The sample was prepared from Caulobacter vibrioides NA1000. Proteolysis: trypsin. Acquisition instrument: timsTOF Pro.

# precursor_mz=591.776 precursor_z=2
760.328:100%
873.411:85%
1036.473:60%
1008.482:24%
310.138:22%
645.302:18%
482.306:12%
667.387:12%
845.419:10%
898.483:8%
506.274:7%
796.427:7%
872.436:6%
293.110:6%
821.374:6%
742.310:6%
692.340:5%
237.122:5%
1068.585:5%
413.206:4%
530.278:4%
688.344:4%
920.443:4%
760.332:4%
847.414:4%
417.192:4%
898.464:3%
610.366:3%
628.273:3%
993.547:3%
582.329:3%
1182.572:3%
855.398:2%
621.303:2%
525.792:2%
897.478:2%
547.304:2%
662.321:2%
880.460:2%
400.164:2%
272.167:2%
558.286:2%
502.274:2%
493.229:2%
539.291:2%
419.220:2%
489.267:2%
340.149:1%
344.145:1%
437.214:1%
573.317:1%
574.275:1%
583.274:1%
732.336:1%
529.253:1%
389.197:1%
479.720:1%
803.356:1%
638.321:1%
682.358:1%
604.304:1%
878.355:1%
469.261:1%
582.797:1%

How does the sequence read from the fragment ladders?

The precursor m/z of 591.776 at charge 2+ translates to a neutral mass of 1181.537 Da.

b-ion series, N-terminus onward, starting at 1.007 (a proton):
b? 417.192: +416.185 = a gap that this step does not resolve
b? 530.278: +113.086 = L/I
b? 645.302: +115.024 = D
b? 760.328: +115.026 = D
b? 873.411: +113.083 = L/I
b? 1036.473: +163.062 = Y
Gap from the last b ion to MH+ - H2O: 128.06 = Q

Together the steps give <gap 416.185>LDDLYQ, with each open stretch written as its mass. L stands for leucine or isoleucine, which have the same mass.

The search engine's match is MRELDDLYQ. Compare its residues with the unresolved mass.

- MRE: calculated 416.184, observed 416.185
Whole peptide: calculated 1181.539 Da, measured 1181.537.

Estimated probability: 0.99
Fragment assignments: 310.138 -> y2, 417.192 -> b3, 530.278 -> b4, 645.302 -> b5, 760.328 -> b6, 873.411 -> b7, 437.214 -> b7^2, 1036.473 -> b8, 293.110 -> y2-17, 400.164 -> b3-17, 628.273 -> b5-17, 742.310 -> b6-18, 855.398 -> b7-18, 389.197 -> a3, 732.336 -> a6, 845.419 -> a7, 1008.482 -> a8, 344.145 -> int(LDD)